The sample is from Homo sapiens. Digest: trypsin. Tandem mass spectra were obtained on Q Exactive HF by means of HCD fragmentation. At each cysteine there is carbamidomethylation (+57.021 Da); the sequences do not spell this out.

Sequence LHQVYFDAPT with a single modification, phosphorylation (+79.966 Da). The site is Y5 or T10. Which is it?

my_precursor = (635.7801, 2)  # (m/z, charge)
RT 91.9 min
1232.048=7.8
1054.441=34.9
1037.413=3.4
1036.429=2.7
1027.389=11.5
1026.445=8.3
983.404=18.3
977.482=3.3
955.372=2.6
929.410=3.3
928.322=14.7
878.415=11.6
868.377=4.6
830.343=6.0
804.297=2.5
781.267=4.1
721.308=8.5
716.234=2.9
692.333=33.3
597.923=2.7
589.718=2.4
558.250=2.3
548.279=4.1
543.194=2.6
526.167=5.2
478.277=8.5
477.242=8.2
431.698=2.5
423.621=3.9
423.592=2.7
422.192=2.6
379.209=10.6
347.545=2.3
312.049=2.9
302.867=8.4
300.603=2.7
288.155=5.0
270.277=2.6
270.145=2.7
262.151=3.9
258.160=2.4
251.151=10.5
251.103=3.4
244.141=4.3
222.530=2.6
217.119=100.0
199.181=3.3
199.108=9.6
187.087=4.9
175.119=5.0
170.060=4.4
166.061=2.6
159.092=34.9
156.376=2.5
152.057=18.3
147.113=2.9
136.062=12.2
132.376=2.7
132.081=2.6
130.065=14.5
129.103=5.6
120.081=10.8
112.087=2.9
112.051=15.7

Ion(s) y2 at 217.119, b7 at 983.404 and b8 at 1054.441: match for Y5, no match for T10. The modification is placed on Y5, which gives LHQVY(ph)FDAPT.

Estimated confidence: near certain
Peaks accounted for:
217.119 → y2
288.155 → y3
251.151 → b2
379.209 → b3
478.277 → b4
721.308 → b5
868.377 → b6
983.404 → b7
1054.441 → b8
199.108 → y2-18
270.145 → y3-18
1036.429 → b8-18
1037.413 → b8-17
1026.445 → a8
120.081 → imm F